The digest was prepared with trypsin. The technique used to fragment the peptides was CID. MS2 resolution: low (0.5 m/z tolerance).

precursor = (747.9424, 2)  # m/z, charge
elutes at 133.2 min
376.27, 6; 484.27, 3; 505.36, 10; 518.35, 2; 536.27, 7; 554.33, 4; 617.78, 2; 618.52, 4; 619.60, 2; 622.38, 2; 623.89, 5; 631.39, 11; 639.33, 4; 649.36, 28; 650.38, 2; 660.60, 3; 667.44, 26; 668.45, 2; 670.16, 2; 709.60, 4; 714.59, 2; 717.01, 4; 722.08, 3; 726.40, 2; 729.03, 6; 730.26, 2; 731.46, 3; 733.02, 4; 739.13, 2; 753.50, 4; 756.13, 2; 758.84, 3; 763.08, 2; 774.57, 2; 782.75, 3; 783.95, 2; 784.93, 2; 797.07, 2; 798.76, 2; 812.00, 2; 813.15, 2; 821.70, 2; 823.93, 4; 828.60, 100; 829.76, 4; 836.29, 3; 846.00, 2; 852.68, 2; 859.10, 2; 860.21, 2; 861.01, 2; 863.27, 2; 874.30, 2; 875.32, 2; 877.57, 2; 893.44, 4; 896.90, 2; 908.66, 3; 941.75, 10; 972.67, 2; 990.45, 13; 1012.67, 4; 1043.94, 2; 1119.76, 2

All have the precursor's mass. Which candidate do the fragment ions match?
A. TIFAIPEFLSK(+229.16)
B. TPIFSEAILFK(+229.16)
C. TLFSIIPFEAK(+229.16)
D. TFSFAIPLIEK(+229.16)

The answer is TFSFAIPLIEK(+229.16), option D. The number of matched b and y ions is 3 for A, 6 for B, 2 for C and 13 for D.

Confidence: very strong
Assignments:
376.27 y1
505.36 y2
536.27 b5-H2O
554.33 b5
618.52 y3
623.89 y9^2
649.36 b6-H2O
650.38 b6-H2O 13C
667.44 b6
668.45 b6 13C
731.46 y4
828.60 y5
829.76 y5 13C
877.57 b8
941.75 y6
972.67 b9-H2O
990.45 b9
1012.67 y7
1119.76 b10